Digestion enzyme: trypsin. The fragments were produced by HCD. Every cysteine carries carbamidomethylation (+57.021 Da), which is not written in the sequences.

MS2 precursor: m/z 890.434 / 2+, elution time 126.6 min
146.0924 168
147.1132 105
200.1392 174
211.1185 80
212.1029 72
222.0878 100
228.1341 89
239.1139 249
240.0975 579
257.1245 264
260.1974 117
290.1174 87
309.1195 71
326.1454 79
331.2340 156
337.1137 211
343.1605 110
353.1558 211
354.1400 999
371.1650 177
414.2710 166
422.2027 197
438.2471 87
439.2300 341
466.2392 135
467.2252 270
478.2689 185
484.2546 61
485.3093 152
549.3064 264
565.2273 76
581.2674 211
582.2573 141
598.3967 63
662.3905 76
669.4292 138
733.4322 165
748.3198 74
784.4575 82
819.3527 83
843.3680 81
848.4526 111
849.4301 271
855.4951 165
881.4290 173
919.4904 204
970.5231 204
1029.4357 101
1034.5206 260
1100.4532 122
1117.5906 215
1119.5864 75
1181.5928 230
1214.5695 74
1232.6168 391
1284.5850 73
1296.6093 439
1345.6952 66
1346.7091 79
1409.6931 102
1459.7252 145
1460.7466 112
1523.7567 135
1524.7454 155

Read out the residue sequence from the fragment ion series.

The neutral mass of the precursor (m/z 890.434, 2+) is 1778.853 Da.

From the C-terminus, the y series, with water plus one proton (19.018) as its origin:
y1 147.1132: +128.0954 = K
y2 260.1974: +113.0842 = L/I
y3 331.2340: +71.0366 = A
y4 478.2689: +147.0349 = M(+15.99)
y5 549.3064: +71.0375 = A
y6 662.3905: +113.0841 = L/I
y7 733.4322: +71.0417 = A
y8 848.4526: +115.0204 = D
y9 919.4904: +71.0378 = A
y10 1034.5206: +115.0302 = D
y11 1181.5928: +147.0722 = F
y12 1296.6093: +115.0165 = D
y13 1409.6931: +113.0838 = L/I
The gap from the last y ion to the whole peptide (MH+) is 370.17, which corresponds to an unread stretch

b ladder (N-terminus first), start = proton (1.007):
b2 257.1245: +256.1172 = a gap consistent with Q + Q
b3 371.1650: +114.0405 = N
b4 484.2546: +113.0896 = L/I

Combined: {256.1172}NLDFDADALAM[+15.9949]ALK. These steps give only the mass of each gap. Read L as L or I.

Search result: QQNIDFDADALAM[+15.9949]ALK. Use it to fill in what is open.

QQ weighs 256.117, for the gap of 256.1172.
Peptide mass: 1778.851 Da (calculated).

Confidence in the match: almost certain, 99%
Peak assignments: 354.1400 b3-NH3 | 240.0975 b2-NH3 | 1296.6093 y12 | 1232.6168 y12-CH4SO | 467.2252 b4-NH3 | 257.1245 b2 | 549.3064 y5 | 1034.5206 y10 | 239.1139 b2-H2O | 1181.5928 y11 | 1117.5906 y11-CH4SO | 581.2674 b5-H2O | 353.1558 b3-H2O | 970.5231 y10-CH4SO | 919.4904 y9 | 478.2689 y4 | 371.1650 b3 | 200.1392 int NI-CO | 881.4290 precursor-H2O(2+) | 414.2710 y4-CH4SO | 855.4951 y9-CH4SO | 733.4322 y7 | 331.2340 y3 | 485.3093 y5-CH4SO | 582.2573 b5-NH3 | 669.4292 y7-CH4SO | 1523.7567 y14 | 466.2392 b4-H2O | 1100.4532 b10-H2O | 260.1974 y2 | 848.4526 y8 | 343.1605 int NID | 147.1132 y1 | 1409.6931 y13 | 1029.4357 b9-H2O | 228.1341 int NI | 290.1174 int AM[+15.9949]A | 784.4575 y8-CH4SO | 843.3680 b7-H2O | 1346.7091 y13-CH4SO 13C | 662.3905 y6 | 1284.5850 b12-H2O | 1345.6952 y13-CH4SO | 598.3967 y6-CH4SO | 484.2546 b4